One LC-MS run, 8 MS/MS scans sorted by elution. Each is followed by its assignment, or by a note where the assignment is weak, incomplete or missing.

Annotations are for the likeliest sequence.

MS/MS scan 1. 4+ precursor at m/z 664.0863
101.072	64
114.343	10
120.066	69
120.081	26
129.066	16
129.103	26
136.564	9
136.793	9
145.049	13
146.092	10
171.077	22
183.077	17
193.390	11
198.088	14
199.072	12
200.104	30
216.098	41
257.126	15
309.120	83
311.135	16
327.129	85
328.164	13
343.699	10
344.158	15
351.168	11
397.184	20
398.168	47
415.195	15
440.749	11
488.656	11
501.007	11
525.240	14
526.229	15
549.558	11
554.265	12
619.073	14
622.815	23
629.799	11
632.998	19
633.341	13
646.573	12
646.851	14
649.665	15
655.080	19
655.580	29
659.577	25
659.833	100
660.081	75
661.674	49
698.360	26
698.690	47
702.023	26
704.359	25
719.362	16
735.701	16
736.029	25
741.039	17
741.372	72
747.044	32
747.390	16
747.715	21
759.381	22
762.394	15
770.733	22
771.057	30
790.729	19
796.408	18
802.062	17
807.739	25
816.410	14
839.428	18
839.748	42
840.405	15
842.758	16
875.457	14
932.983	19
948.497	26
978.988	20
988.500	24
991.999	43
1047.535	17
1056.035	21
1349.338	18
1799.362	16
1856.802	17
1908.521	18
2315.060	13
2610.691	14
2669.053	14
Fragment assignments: 120.066 (y1), 796.408 (y7), 948.497 (y17²⁺), 991.999 (y18²⁺), 661.674 (y18³⁺), 1056.035 (y19²⁺), 704.359 (y19³⁺), 747.044 (y20³⁺), 770.733 (y21³⁺), 216.098 (b2), 344.158 (b3), 415.195 (b4), 747.390 (y13-H2O²⁺), 875.457 (y15-H2O²⁺), 1047.535 (y19-NH3²⁺), 198.088 (b2-H2O), 199.072 (b2-NH3), 327.129 (b3-NH3), 397.184 (b4-H2O), 398.168 (b4-NH3), 525.240 (b5-H2O), 526.229 (b5-NH3), 741.372 (b14-H2O²⁺), 101.072 (a1), 659.577 (prec-H2O⁴⁺), 659.833 (prec-NH3⁴⁺), 129.066 (internal GA), 200.104 (internal QA), 257.126 (internal QQ), 120.081 (immonium F), 660.081 (prec-NH3⁴⁺ isotope)
Leading candidate: QSQAQQSGAQQTKKDKDKKN[Deamidated]ASFT (70%) / QSQAQQSGAQ[Deamidated]QTKKDKDKKNASFT (5%)
Neutral mass: 2652.316 Da

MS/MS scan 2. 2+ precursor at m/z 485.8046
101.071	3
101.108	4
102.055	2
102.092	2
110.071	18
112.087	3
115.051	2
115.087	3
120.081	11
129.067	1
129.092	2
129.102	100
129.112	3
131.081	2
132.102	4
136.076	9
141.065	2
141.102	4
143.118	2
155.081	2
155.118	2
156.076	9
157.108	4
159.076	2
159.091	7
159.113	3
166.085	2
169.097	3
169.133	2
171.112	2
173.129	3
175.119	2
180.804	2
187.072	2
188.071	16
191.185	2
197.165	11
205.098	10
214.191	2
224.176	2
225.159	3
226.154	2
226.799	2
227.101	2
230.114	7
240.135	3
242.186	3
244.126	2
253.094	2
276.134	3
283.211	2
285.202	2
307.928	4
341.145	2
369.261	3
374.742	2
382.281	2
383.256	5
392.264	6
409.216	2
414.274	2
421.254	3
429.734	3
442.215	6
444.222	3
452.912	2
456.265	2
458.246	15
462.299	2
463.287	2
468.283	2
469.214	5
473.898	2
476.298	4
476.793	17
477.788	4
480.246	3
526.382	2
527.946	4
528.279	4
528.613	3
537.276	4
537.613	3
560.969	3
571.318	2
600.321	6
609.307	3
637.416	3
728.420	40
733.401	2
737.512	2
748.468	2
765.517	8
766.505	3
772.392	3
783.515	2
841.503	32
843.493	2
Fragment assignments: 205.098 (y1), 276.134 (y2), 444.222 (y4), 600.321 (y5), 728.420 (y6), 841.503 (y7), 421.254 (y7²⁺), 242.186 (b2), 526.382 (b4), 765.517 (b7), 383.256 (b7²⁺), 224.176 (b2-H2O), 225.159 (b2-NH3), 374.742 (b7-NH3²⁺), 101.108 (a1), 214.191 (a2), 737.512 (a7), 476.298 (prec-H2O²⁺), 476.793 (prec-NH3²⁺), 240.135 (internal PAA), 112.087 (immonium R-NH3), 129.112 (immonium R), 159.091 (immonium W)
Leading candidate: KIKRPAAW picked at isotope +1 (99%)
Chemical formula: C46H76N14O9; Taxon: Homo sapiens; Neutral mass: 969.595 Da (M+1 peak)

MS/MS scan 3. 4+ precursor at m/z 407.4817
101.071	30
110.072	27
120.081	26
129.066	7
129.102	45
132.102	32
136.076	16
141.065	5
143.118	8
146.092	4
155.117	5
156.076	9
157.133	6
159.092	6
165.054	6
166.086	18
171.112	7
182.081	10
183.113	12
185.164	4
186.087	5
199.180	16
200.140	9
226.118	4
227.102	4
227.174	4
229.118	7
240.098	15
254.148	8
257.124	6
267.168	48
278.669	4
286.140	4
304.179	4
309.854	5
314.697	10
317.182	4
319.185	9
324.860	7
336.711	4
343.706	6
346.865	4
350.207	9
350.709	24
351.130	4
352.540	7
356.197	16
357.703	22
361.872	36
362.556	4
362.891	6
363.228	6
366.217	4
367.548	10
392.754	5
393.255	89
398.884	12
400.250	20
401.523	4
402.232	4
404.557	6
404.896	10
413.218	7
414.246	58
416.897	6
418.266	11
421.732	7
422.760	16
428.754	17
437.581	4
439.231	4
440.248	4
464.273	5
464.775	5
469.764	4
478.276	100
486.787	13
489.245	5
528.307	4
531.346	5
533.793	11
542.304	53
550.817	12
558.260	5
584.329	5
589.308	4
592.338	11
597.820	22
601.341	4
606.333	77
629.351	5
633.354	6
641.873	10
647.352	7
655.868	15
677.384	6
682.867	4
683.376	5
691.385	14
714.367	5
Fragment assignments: 132.102 (y1), 317.182 (y3), 278.669 (b4²⁺), 357.703 (b6²⁺), 414.246 (b7²⁺), 478.276 (b8²⁺), 319.185 (b8³⁺), 542.304 (b9²⁺), 361.872 (b9³⁺), 606.333 (b10²⁺), 404.557 (b10³⁺), 655.868 (b11²⁺), 437.581 (b11³⁺), 691.385 (b12²⁺), 229.118 (y2-NH3), 469.764 (b8-NH3²⁺), 533.793 (b9-NH3²⁺), 597.820 (b10-NH3²⁺), 647.352 (b11-NH3²⁺), 682.867 (b12-NH3²⁺), 101.071 (immonium Q)
Leading candidate: RRKDSAIQQQVANL (99%)
Chemical formula: C67H119N25O22; Taxon: Homo sapiens; Neutral mass: 1625.898 Da

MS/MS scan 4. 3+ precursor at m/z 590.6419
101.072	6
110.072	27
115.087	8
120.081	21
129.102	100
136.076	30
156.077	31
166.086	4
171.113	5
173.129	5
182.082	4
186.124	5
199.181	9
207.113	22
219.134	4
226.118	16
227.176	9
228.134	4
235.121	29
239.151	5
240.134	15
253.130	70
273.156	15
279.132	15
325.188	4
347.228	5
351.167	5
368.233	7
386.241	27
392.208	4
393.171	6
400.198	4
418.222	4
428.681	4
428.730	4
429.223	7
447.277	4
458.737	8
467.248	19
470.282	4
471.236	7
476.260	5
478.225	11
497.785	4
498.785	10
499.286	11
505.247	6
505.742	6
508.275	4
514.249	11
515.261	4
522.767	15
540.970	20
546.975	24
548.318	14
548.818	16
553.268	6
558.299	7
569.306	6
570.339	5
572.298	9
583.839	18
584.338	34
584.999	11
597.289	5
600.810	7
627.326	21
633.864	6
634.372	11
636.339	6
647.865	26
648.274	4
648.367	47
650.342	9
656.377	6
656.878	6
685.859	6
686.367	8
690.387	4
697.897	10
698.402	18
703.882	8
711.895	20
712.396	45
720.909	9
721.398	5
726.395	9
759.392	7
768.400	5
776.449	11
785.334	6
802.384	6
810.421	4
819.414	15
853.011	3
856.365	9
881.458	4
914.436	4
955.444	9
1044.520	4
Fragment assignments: 156.077 (y1), 253.130 (y2), 400.198 (y3), 471.236 (y4), 627.326 (y6), 726.395 (y7), 476.260 (y9²⁺), 768.400 (y14²⁺), 478.225 (b4), 819.414 (b7), 458.737 (b8²⁺), 1044.520 (b9), 522.767 (b9²⁺), 572.298 (b10²⁺), 600.810 (b11²⁺), 650.342 (b12²⁺), 685.859 (b13²⁺), 759.392 (b14²⁺), 235.121 (y2-H2O), 802.384 (b7-NH3), 514.249 (b9-NH3²⁺), 207.113 (a2), 228.134 (internal GVA), 325.188 (internal PQV), 470.282 (internal KRAN), 101.072 (immonium Q), 110.072 (immonium H), 120.081 (immonium F), 136.076 (immonium Y), 686.367 (b13²⁺ isotope)
Leading candidate: AYDKRANPQVGVAFPH (99%)
Chemical formula: C80H120N24O22; Taxon: Homo sapiens; Neutral mass: 1768.904 Da

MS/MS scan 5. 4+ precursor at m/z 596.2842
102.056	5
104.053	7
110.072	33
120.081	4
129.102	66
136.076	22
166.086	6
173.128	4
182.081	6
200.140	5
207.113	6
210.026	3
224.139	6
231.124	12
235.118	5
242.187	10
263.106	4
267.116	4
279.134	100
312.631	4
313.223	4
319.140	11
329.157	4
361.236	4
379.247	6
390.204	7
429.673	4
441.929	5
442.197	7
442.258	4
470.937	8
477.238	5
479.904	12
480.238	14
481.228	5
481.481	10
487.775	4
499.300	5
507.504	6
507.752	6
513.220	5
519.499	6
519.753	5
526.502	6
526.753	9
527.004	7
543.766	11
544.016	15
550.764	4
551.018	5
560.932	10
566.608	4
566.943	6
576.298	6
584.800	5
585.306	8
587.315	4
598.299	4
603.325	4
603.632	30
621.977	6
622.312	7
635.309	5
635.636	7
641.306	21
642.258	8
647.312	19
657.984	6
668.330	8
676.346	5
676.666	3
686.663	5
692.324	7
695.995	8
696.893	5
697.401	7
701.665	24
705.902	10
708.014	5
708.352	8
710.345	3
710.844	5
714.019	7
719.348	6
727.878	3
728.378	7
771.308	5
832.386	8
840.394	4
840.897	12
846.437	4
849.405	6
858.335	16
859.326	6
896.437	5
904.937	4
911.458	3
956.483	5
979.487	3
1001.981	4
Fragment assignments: 182.081 (y1), 279.134 (y2), 442.197 (y3), 329.157 (b3), 584.800 (b10²⁺), 390.204 (b10³⁺), 719.348 (b13²⁺), 479.904 (b13³⁺), 840.897 (b16²⁺), 560.932 (b16³⁺), 904.937 (b17²⁺), 603.632 (b17³⁺), 647.312 (b18³⁺), 701.665 (b19³⁺), 710.345 (b13-H2O²⁺), 710.844 (b13-NH3²⁺), 832.386 (b16-NH3²⁺), 896.437 (b17-NH3²⁺), 102.056 (immonium E), 104.053 (immonium M), 120.081 (immonium F), 136.076 (immonium Y), 480.238 (b13³⁺ isotope), 585.306 (b10²⁺ isotope)
Leading candidate: GRDRGPFRPEPGDGGEKMYPY picked at isotope +1 (90%)
Chemical formula: C104H153N31O32S; Taxon: Homo sapiens; Neutral mass: 2381.108 Da (M+1 peak)

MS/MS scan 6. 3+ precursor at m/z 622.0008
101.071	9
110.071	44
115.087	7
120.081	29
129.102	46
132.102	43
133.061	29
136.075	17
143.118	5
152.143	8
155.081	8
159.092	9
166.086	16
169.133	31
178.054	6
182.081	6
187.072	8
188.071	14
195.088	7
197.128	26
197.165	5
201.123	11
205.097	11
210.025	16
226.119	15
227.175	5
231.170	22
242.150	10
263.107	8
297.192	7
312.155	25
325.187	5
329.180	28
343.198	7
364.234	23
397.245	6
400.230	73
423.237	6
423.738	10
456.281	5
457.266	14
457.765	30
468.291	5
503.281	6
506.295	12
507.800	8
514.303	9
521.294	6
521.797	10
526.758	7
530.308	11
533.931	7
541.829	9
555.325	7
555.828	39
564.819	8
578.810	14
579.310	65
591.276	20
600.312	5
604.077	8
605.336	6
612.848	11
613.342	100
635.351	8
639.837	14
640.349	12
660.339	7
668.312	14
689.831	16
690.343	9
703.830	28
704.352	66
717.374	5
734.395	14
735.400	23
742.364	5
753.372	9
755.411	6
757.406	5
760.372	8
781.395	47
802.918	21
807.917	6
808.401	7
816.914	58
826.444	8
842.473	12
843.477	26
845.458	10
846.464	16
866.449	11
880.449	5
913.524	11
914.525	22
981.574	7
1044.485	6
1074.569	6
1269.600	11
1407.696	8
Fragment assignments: 132.102 (y1), 231.170 (y2), 456.281 (y5), 227.175 (b2), 364.234 (b3), 639.837 (b12²⁺), 1407.696 (b13), 704.352 (b13²⁺), 781.395 (b15²⁺), 816.914 (b16²⁺), 866.449 (b17²⁺), 807.917 (b16-H2O²⁺), 808.401 (b16-NH3²⁺), 226.119 (internal PGA), 325.187 (internal PGAV), 101.071 (immonium Q), 110.071 (immonium H)
Leading candidate: ILHGGGTVC[Carbamidomethyl]RVQEPGAVL picked at isotope +1 (90%)
Chemical formula: C80H135N25O24S; Taxon: Homo sapiens; Neutral mass: 1862.981 Da (M+1 peak)

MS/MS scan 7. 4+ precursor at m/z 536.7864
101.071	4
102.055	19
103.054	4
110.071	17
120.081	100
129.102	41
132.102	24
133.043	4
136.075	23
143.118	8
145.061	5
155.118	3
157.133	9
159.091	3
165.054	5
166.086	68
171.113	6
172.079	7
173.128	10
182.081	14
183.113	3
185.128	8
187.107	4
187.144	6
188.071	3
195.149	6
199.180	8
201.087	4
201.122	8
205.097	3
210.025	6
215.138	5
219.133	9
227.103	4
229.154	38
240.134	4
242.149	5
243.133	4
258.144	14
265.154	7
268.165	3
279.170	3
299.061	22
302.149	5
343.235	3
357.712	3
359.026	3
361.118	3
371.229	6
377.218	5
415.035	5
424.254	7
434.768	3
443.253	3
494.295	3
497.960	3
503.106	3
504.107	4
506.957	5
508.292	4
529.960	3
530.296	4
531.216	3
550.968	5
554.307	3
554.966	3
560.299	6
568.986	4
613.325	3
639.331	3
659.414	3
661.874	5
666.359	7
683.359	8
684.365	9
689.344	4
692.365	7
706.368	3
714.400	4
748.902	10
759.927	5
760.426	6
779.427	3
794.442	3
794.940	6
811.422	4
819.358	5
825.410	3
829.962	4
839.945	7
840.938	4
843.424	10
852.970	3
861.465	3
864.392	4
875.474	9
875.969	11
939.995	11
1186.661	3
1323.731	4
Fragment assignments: 166.086 (y1), 265.154 (y2), 714.400 (b6), 357.712 (b6²⁺), 508.292 (b9²⁺), 661.874 (b12²⁺), 759.927 (b14²⁺), 506.957 (b14³⁺), 839.945 (b15²⁺), 560.299 (b15³⁺), 875.474 (b16²⁺), 939.995 (b17²⁺), 706.368 (y13-H2O²⁺), 171.113 (b3-NH3²⁺), 361.118 (internal C[Carbamidomethyl]AE), 101.071 (immonium Q), 102.055 (immonium E), 110.071 (immonium H), 120.081 (immonium F), 133.043 (immonium C(cam)), 760.426 (b14²⁺ isotope), 875.969 (b16²⁺ isotope)
Leading candidate: TKKQLDSTIGIHPVC[Carbamidomethyl]AEVF picked at isotope +1 (90%)
Chemical formula: C95H155N25O29S; Taxon: Homo sapiens; Neutral mass: 2143.116 Da (M+1 peak)

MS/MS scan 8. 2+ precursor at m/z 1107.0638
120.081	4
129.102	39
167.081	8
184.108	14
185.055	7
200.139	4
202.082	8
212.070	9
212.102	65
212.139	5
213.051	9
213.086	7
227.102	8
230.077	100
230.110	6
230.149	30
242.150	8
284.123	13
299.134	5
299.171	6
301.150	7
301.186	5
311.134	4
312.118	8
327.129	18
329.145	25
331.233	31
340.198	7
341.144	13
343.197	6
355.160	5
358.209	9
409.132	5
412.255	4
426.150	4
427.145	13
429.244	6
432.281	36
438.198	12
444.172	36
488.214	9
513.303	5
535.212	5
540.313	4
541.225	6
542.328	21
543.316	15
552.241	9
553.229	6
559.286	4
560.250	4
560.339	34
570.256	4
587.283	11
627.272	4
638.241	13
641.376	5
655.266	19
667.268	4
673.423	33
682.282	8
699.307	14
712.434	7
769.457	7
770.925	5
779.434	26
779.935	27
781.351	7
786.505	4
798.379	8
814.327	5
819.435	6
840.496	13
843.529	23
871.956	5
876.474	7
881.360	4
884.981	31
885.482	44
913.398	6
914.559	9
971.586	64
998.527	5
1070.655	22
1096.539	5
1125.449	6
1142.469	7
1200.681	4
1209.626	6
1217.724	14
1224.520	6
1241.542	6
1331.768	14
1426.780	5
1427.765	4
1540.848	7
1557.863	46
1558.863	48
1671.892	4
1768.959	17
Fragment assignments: 331.233 (y3), 432.281 (y4), 560.339 (y5), 673.423 (y6), 786.505 (y7), 843.529 (y8), 914.559 (y9), 971.586 (y10), 1070.655 (y11), 1217.724 (y12), 1331.768 (y13), 1557.863 (y15), 779.434 (y15²⁺), 1671.892 (y16), 1768.959 (y17), 884.981 (y17²⁺), 230.077 (b2), 329.145 (b3), 444.172 (b4), 541.225 (b5), 655.266 (b6), 881.360 (b8), 1142.469 (b10), 1241.542 (b11), 542.328 (y5-H2O), 543.316 (y5-NH3), 770.925 (y15-NH3²⁺), 876.474 (y17-NH3²⁺), 213.051 (b2-NH3), 311.134 (b3-H2O), 312.118 (b3-NH3), 427.145 (b4-NH3), 638.241 (b6-NH3), 1125.449 (b10-NH3), 1224.520 (b11-NH3), 202.082 (a2), 301.150 (a3), 627.272 (a6), 184.108 (internal PN-CO), 200.139 (internal KA), 212.102 (internal PN), 212.139 (internal TK-H2O), 213.086 (internal DP), 227.102 (internal PE), 230.149 (internal TK), 242.150 (internal IQ), 299.171 (internal GAGI), 301.186 (internal TKA), 327.129 (internal DPN), 340.198 (internal QTK-H2O), 341.144 (internal NPE), 343.197 (internal IQT), 358.209 (internal QTK), 412.255 (internal GIIQ), 429.244 (internal QTKA), 438.198 (internal PNPE), 488.214 (internal PENF), 552.241 (internal PNPEN), 587.283 (internal PENFV), 699.307 (internal PNPENF), 120.081 (immonium F), 779.935 (y15²⁺ isotope), 885.482 (y17²⁺ isotope), 1558.863 (y15 isotope)
Leading candidate: DNVDPNPENFVGAGIIQTKAL picked at isotope +1 (99%)
Chemical formula: C97H154N26O33; Taxon: Homo sapiens; Neutral mass: 2212.113 Da (M+1 peak)

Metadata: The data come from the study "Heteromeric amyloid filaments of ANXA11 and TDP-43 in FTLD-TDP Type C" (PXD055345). Sample from Homo sapiens. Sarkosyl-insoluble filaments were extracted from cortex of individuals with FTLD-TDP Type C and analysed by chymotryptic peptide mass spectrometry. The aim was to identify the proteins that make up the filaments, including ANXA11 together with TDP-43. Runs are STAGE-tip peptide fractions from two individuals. Sample conditions: material: prefrontal cortex, sarkosyl-insoluble filament extract; clinical group: FTLD-TDP type C; extract: sarkosyl-insoluble, chymotrypsin digest; fraction: 4. Proteins were digested with chymotrypsin. MS/MS on Q Exactive Plus, fragmentation by HCD.